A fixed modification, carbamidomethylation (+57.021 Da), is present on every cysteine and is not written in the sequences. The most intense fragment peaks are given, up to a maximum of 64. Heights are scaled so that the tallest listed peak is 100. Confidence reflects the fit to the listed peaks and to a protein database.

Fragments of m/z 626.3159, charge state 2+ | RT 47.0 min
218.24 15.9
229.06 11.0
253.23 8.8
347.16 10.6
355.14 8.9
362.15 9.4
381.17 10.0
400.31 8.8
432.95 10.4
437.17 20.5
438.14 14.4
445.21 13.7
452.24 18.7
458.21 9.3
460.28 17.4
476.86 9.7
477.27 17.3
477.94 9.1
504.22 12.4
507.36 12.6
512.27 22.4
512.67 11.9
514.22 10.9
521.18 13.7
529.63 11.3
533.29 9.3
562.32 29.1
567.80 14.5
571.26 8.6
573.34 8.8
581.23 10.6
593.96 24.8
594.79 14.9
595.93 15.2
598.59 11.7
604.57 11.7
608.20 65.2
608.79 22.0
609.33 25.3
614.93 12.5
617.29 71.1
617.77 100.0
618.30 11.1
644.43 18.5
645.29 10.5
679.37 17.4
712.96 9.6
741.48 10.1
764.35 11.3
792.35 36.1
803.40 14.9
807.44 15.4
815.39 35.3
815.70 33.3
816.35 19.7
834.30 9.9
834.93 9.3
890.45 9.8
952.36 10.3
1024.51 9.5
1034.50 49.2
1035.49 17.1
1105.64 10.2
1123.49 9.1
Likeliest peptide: [+27.9949]-AEAHGNAILEAK 85% or another sequence or form 15%
Calculated monoisotopic mass: 1250.6255 Da
Mass error: -6.6 ppm
Intensity explained: 38%
Source protein: phosphoglycerate mutase (2,3-diphosphoglycerate-independent) (AB1Y20_001712, A0AB34KCV0)
Position in protein: 17-28
Observed mass: 1250.617 Da
Interpreted peaks:
- 218.24: y2
- 229.06: b2
- 347.16: y3
- 437.17: b4
- 460.28: y4
- 476.86: y9++
- 512.27: y10++
- 573.34: y5
- 608.20: b6
- 617.29: prec-H2O++
- 644.43: y6
- 679.37: b7
- 792.35: b8
- 815.39: y8
- 1034.50: b10
- 1035.49: b10 13C
- 1105.64: b11

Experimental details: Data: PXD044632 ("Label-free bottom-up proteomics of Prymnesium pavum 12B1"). Material from Prymnesium parvum was analysed. Sample details: strain: 12B1; material: lyophilized cell pellet; extract: tryptic peptides (urea/SDS lysate). Protein digestion was performed with trypsin. Fragmentation was carried out by CID, with Orbitrap Fusion as the instrument. Fragments were measured at unit resolution, so match them within 0.5 m/z.